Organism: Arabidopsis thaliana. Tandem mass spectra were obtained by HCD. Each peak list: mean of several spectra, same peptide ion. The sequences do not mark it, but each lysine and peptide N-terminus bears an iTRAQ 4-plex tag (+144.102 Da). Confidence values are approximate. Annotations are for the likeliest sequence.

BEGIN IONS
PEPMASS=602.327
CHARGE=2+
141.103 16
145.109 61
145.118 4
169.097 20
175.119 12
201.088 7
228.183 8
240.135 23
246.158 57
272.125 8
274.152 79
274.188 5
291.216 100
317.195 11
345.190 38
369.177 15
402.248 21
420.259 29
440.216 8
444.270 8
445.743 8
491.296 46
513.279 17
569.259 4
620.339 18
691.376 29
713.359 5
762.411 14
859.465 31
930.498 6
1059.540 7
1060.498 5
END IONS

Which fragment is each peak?
- y1, 291.216
- b1, 274.152
- whole tag, 145.109
- a1, 246.158
- y3, 491.296
- b2, 345.190
- y7, 859.465
- y2, 420.259
- y5, 691.376
- int. APA, 240.135
- y2-H2O, 402.248
- int. AP, 169.097
- y4, 620.339
- b4, 513.279
- int. AP-CO, 141.103
- int. PAAE, 369.177
- y6, 762.411
- a2, 317.195
- int. AAE, 272.125
- int. PAAEA, 440.216
- int. AE, 201.088
- y8, 930.498
- b6, 713.359
- y1-NH3, 274.188
- int. PAAEAE, 569.259

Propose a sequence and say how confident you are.
EAPAAEAEK, 0.99

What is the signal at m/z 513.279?
Assignment for m/z 513.279: b4, i.e. the first 4 residues (EAPA), charge 1+.

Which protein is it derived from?
Patellin-1 (PATL1, Q56WK6), residues 60 to 68.